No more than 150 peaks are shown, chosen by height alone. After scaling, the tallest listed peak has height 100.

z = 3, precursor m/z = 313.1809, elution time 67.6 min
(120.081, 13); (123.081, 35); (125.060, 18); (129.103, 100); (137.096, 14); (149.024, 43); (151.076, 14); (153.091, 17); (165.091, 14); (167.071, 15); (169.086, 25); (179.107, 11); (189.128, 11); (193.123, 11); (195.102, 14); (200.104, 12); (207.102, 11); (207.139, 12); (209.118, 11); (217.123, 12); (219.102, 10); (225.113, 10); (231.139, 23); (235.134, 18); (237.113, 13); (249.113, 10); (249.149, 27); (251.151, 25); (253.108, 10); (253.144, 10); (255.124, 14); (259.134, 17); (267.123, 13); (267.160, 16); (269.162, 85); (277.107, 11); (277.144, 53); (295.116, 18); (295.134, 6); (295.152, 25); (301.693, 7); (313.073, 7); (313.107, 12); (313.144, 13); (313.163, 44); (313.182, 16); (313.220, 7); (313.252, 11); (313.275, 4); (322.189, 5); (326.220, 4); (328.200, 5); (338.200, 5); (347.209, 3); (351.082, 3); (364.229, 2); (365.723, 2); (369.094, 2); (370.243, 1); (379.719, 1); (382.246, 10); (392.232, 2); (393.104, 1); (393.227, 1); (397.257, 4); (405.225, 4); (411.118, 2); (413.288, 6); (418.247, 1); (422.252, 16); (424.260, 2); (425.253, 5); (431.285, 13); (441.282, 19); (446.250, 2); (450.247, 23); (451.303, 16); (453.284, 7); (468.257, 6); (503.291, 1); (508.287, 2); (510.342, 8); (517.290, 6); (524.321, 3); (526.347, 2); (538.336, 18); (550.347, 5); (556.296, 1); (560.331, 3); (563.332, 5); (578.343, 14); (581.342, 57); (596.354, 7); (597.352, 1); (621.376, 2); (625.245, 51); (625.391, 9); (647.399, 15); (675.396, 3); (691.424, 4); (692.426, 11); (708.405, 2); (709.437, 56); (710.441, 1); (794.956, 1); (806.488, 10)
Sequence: MPKGAALHL
Conf.: near certain, 99%
Other possibilities: n/a
Modified residues: none; Error: -0.7 ppm; Share of listed intensity explained: 19%; Bonds covered: 7 of 8; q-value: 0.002; Protein match: Adenosine deaminase 2 (ADA2, Q9NZK5); Protein's organism: Homo sapiens
Marked peaks:
251.151 y2-H2O
269.162 y2
313.182 precursor+++
382.246 y3
453.284 y4
524.321 y5
556.296 b6
581.342 y6
709.437 y7
710.441 y7 iso1
806.488 y8

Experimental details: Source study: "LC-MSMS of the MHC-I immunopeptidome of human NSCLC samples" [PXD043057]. The sample was obtained from Homo sapiens. Sample conditions: material: lung tumor tissue; clinical group: non-small cell lung carcinoma; extract: MHC class I immunoprecipitation (W6/32), eluted peptides. No protease step here; the peptides were measured undigested. Instrument: orbitrap.